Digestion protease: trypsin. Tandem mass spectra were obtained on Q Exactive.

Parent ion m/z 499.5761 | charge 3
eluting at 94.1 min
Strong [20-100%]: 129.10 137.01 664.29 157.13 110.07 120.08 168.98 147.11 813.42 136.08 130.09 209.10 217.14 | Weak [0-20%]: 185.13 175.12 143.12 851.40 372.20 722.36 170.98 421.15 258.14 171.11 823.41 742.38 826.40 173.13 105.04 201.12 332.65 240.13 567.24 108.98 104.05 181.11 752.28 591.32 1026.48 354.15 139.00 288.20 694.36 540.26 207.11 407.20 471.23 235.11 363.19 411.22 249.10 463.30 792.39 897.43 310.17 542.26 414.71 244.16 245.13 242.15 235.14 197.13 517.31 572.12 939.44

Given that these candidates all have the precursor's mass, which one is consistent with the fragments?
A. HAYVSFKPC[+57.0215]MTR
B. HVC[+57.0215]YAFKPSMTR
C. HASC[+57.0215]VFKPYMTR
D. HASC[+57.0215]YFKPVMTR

It is A, HAYVSFKPC[+57.0215]MTR.

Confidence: 99%
Annotation:
immonium M 104.05
immonium H 110.07
immonium F 120.08
immonium Y 136.08
y1 175.12
a2 181.11
b2 209.10
y5²⁺ 332.65
b3-H2O 354.15
y3 407.20
b4 471.23
b5-H2O 540.26
y4 567.24
y5 664.29
y6 792.39
y7 939.44
y8 1026.48